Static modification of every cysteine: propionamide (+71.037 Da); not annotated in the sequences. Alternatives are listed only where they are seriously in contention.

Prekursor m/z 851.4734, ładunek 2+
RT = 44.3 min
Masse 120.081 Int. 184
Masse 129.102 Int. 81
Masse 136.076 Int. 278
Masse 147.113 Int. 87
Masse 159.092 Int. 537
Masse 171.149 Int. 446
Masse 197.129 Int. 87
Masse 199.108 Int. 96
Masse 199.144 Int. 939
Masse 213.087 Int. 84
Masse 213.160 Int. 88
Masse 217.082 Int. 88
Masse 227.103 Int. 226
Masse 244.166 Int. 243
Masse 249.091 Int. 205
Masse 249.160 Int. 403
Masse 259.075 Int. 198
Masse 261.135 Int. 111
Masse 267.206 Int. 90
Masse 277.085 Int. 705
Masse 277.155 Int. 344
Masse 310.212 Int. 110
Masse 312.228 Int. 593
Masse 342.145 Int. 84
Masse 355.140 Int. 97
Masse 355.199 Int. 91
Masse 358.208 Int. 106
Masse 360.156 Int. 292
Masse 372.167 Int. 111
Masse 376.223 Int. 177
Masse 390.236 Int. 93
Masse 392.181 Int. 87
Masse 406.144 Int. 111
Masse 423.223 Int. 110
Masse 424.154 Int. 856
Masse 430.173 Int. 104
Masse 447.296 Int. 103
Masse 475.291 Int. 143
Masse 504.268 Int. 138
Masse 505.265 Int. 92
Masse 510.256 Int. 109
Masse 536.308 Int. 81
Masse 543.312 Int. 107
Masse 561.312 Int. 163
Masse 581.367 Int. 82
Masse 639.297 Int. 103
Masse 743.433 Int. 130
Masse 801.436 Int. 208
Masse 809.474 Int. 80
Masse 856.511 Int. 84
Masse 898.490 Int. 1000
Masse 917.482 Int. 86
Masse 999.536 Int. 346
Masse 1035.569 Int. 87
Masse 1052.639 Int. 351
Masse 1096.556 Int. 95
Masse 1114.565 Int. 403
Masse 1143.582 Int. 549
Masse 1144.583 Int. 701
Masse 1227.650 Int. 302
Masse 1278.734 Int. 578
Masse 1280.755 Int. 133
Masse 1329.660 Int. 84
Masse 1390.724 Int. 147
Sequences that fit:
1. VVLYLDTPPTVDELK | near certain
Molecular formula: C79H128N16O25
Monoisotopic mass: 1700.9237 Da
Precursor mass error: +5.0 ppm
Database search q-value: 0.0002
Precursor neutral mass: 1700.932 Da
Fragment assignments:
Masse 120.081 Int. 184 <unknown>
Masse 129.102 Int. 81 <y1-18>
Masse 136.076 Int. 278 <imm(Y)>
Masse 147.113 Int. 87 <y1>
Masse 159.092 Int. 537 <unknown>
Masse 171.149 Int. 446 <a2>
Masse 197.129 Int. 87 <unknown>
Masse 199.108 Int. 96 <unknown>
Masse 199.144 Int. 939 <b2>
Masse 213.087 Int. 84 <unknown>
Masse 213.160 Int. 88 <unknown>
Masse 217.082 Int. 88 <unknown>
Masse 227.103 Int. 226 <unknown>
Masse 244.166 Int. 243 <unknown>
Masse 249.091 Int. 205 <unknown>
Masse 249.160 Int. 403 <unknown>
Masse 259.075 Int. 198 <unknown>
Masse 261.135 Int. 111 <unknown>
Masse 267.206 Int. 90 <unknown>
Masse 277.085 Int. 705 <unknown>
Masse 277.155 Int. 344 <unknown>
Masse 310.212 Int. 110 <unknown>
Masse 312.228 Int. 593 <b3>
Masse 342.145 Int. 84 <unknown>
Masse 355.140 Int. 97 <unknown>
Masse 355.199 Int. 91 <unknown>
Masse 358.208 Int. 106 <unknown>
Masse 360.156 Int. 292 <unknown>
Masse 372.167 Int. 111 <unknown>
Masse 376.223 Int. 177 <int. VLY>
Masse 390.236 Int. 93 <int. LYL>
Masse 392.181 Int. 87 <int. YLD>
Masse 406.144 Int. 111 <unknown>
Masse 423.223 Int. 110 <unknown>
Masse 424.154 Int. 856 <unknown>
Masse 430.173 Int. 104 <unknown>
Masse 447.296 Int. 103 <a4>
Masse 475.291 Int. 143 <b4>
Masse 504.268 Int. 138 <y4>
Masse 505.265 Int. 92 <int. LYLD>
Masse 510.256 Int. 109 <int. PPTVD>
Masse 536.308 Int. 81 <unknown>
Masse 543.312 Int. 107 <unknown>
Masse 561.312 Int. 163 <unknown>
Masse 581.367 Int. 82 <unknown>
Masse 639.297 Int. 103 <int. PPTVDE>
Masse 743.433 Int. 130 <unknown>
Masse 801.436 Int. 208 <y7>
Masse 809.474 Int. 80 <unknown>
Masse 856.511 Int. 84 <unknown>
Masse 898.490 Int. 1000 <y8>
Masse 917.482 Int. 86 <unknown>
Masse 999.536 Int. 346 <y9>
Masse 1035.569 Int. 87 <unknown>
Masse 1052.639 Int. 351 <unknown>
Masse 1096.556 Int. 95 <y10-18>
Masse 1114.565 Int. 403 <y10>
Masse 1143.582 Int. 549 <unknown>
Masse 1144.583 Int. 701 <unknown>
Masse 1227.650 Int. 302 <y11>
Masse 1278.734 Int. 578 <unknown>
Masse 1280.755 Int. 133 <unknown>
Masse 1329.660 Int. 84 <unknown>
Masse 1390.724 Int. 147 <y12>
Further peaks fit a co-eluting peptide: M(+15.99)EFPEPVISIAVEPK, charge 2, m/z 851.44; its peaks: 244.166 -> y2; 277.085 -> b2; 424.154 -> b3; 543.312 -> y5; 743.433 -> y7; 856.511 -> y8; 1052.639 -> y10; 1278.734 -> y12

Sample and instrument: Digestion enzyme: trypsin. Tandem mass spectra were obtained on Q Exactive.